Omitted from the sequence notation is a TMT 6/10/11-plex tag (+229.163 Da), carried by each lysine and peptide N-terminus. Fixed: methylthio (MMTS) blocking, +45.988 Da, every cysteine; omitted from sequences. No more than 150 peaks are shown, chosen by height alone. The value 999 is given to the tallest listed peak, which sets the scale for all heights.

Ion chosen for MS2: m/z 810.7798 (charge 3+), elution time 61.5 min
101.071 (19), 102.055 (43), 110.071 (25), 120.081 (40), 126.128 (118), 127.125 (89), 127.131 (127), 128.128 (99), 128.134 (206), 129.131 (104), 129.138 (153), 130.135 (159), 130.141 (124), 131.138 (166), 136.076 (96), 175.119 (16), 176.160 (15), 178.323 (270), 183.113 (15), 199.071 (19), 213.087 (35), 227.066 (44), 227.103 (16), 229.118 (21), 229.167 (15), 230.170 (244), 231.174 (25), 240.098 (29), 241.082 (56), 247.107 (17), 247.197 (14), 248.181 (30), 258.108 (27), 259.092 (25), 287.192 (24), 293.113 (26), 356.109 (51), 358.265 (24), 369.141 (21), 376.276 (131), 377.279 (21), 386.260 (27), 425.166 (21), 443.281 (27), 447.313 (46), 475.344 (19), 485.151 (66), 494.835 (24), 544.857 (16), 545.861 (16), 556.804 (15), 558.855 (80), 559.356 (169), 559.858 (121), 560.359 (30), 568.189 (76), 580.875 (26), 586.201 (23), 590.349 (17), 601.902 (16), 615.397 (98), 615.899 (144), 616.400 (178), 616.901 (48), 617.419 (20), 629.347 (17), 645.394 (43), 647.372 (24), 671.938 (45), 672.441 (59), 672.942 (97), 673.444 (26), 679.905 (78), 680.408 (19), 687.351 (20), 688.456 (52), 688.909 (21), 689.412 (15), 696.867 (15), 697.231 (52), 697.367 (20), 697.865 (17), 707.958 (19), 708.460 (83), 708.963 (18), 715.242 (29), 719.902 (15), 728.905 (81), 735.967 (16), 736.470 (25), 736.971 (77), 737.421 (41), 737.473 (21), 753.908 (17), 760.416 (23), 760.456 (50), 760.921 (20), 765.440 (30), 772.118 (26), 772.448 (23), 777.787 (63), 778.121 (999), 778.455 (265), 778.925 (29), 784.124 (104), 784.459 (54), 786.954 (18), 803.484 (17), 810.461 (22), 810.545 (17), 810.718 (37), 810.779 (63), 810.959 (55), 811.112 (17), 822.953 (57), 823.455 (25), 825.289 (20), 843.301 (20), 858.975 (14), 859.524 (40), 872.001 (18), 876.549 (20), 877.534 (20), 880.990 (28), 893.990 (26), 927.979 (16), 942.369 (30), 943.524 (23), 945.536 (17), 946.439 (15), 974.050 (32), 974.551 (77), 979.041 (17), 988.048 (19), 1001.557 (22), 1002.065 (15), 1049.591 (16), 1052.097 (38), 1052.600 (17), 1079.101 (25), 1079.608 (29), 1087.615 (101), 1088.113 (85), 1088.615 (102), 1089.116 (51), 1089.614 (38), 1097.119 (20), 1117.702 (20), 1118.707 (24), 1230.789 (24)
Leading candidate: GVGFGLVDS[Phospho]EKDAAVAK
P(correct): 99%
Could also be: n/a
Modified residues: phosphorylation on S9; Molecular formula: C97[13C]12H180N22[15N]3O34P; Monoisotopic mass: 2429.3176 Da; Intensity explained: 50%; Bond coverage: 15 of 16; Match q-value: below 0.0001; Protein match: Calsequestrin-1 (Casq1, O09165); Residues: 103-119; Taxon: Mus musculus; Residues whose order the peaks leave open: A14-V15
Ions assigned: E immonium at 102.055; F immonium at 120.081; reporter ion at 126.128; reporter ion at 127.125; reporter ion at 127.131; reporter ion at 128.128; reporter ion at 128.134; reporter ion at 129.131; reporter ion at 129.138; reporter ion at 130.135; reporter ion at 130.141; reporter ion at 131.138; tag ion at 230.170; tag ion+i at 231.174; internal DAA at 258.108; b1 at 287.192; a2 at 358.265; y1 at 376.276; y1+i at 377.279; b2 at 386.260; b3 at 443.281; y2 at 447.313; y7^2 at 580.875; b4 at 590.349; y4 at 617.419; y8^2 at 645.394; b5 at 647.372; y9-H3PO4^2 at 679.905; y9-H3PO4^2+i at 680.408; y5 at 688.456; y10-H3PO4^2 at 737.421; b6 at 760.456; b11-H3PO4^2 at 765.440; parent-H3PO4^3 at 778.121; parent-H3PO4^3+i at 778.455; y11-H3PO4^2 at 786.954; y6 at 803.484; parent^3 at 810.779; parent^3+i at 811.112; b12-H3PO4^2 at 822.953; b12-H3PO4^2+i at 823.455; b7 at 859.524; y13-H3PO4^2 at 872.001; b14-H3PO4^2 at 893.990; b15-H3PO4^2 at 943.524; y14-H3PO4^2 at 945.536; y15-H3PO4^2 at 974.050; b8 at 974.551; b16-H3PO4^2 at 979.041

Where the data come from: Sample species: Mus musculus. Peptides were produced with trypsin as the protease. Mass spectrometer: Orbitrap Fusion Lumos.